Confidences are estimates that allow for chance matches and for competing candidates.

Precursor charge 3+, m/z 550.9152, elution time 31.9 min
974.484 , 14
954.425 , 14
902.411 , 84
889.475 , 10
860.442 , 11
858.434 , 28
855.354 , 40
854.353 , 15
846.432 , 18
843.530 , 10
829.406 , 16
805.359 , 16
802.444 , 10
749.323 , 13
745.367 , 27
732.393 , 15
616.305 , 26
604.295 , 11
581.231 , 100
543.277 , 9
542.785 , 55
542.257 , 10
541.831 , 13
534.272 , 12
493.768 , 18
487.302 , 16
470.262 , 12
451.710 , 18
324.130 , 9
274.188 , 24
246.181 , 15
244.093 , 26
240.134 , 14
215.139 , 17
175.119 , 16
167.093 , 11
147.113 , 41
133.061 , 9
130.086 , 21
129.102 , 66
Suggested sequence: H[Carbamidomethyl]EEQPAPGYDTHGR
Probability correct: 0.20
Runners-up: HE[Carbamidomethyl]EQPAPGYDTHGR [0.10]; [Carbamidomethyl]-HEEQPAPGYDTHGR [0.05]
The fragments leave the site open.
Peaks accounted for (best match): {"175.119": "y1", "805.359": "y7", "902.411": "y8", "451.710": "y8++", "324.130": "b2", "581.231": "b4", "749.323": "b6", "167.093": "a1"}

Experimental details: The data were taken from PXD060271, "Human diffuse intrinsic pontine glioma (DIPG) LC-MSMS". Taxonomy: Homo sapiens. Sample details: material: cells; extract: anti-Flag immunoprecipitation. enzyme=trypsin. Acquisition details: instrument Q Exactive HF, fragmentation HCD.